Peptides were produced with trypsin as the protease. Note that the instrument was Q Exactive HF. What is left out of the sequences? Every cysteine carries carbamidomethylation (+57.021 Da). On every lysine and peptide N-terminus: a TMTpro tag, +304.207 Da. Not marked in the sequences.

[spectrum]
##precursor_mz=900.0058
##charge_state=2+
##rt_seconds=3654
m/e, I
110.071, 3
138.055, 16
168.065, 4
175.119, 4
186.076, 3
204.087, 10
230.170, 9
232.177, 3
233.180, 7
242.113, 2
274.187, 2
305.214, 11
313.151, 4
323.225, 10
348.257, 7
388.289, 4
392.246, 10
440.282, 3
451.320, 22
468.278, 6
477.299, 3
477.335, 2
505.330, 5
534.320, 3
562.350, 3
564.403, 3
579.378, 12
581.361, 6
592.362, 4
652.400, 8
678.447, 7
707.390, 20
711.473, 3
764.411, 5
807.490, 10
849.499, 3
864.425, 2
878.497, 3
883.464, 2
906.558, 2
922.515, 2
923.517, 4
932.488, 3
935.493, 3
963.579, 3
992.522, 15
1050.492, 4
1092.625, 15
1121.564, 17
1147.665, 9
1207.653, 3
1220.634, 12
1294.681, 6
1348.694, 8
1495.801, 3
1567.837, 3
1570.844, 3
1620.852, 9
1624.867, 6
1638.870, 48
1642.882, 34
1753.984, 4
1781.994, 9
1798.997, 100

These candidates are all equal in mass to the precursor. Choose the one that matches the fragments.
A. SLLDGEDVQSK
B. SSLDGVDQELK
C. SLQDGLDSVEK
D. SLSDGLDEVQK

Answer: D, SLSDGLDEVQK.

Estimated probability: 0.99
Fragment ions: [(305.214, "cleaved tag"), (392.246, "b1"), (451.320, "y1"), (477.335, "a2"), (505.330, "b2"), (562.350, "y2-NH3"), (579.378, "y2"), (592.362, "b3"), (678.447, "y3"), (707.390, "b4"), (764.411, "b5"), (807.490, "y4"), (922.515, "y5"), (992.522, "b7"), (1092.625, "y7"), (1121.564, "b8"), (1207.653, "y8"), (1220.634, "b9"), (1294.681, "y9"), (1348.694, "b10"), (1798.997, "prec")]